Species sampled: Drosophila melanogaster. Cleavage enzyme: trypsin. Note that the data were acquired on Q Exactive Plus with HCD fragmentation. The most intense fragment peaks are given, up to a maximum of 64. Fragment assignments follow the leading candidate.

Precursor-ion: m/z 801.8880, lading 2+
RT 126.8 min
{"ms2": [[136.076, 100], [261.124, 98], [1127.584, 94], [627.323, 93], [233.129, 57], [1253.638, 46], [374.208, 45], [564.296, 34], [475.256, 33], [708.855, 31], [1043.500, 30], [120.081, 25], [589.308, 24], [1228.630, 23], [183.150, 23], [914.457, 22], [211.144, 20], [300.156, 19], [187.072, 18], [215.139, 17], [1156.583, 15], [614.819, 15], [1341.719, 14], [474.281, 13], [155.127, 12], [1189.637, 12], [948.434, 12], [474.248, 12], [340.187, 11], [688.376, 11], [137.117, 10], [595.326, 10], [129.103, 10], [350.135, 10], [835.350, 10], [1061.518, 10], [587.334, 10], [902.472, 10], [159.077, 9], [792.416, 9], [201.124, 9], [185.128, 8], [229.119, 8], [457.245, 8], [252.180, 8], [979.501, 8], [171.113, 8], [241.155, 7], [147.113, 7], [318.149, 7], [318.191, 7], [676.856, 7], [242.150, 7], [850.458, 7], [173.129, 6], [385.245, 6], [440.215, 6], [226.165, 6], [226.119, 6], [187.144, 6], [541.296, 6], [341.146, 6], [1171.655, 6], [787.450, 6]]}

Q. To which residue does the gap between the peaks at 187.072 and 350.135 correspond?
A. The interval measures 163.063 and matches tyrosine (Y), residue mass 163.063.

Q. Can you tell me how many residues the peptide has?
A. A total of 13 residues.

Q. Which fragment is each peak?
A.
| m/z | ion |
|---|---|
| 155.127 | y1 |
| 226.165 | y2 |
| 474.248 | y4 |
| 587.334 | y5 |
| 914.457 | y7 |
| 1043.500 | y8 |
| 1156.583 | y9 |
| 1253.638 | y10 |
| 627.323 | y10++ |
| 708.855 | y11++ |
| 187.072 | b2 |
| 350.135 | b3 |
| 137.117 | y1-H2O |
| 850.458 | y7-CH4SO |
| 979.501 | y8-CH4SO |
| 1189.637 | y10-CH4SO |
| 595.326 | y10-CH4SO++ |
| 676.856 | y11-CH4SO++ |
| 159.077 | a2 |
| 340.187 | PLE internal |
| 374.208 | YPL internal |
| 136.076 | Y immonium |

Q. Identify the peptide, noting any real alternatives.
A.
#1 GEYPLEC[Nethylmaleimide]VLTM[Oxidation]AK[Label:13C(6)15N(2)] (confidence 0.99)

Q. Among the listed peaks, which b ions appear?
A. b2 and b3.

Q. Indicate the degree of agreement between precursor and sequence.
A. +3.4 ppm, based on a calculated m/z of 801.8853.

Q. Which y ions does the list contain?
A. y1, y2, y4, y5, y7, y8, y9, y10 and y11.

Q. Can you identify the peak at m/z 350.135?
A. The signal at m/z 350.135 corresponds to b3, namely the first 3 residues (GEY), charge 1+.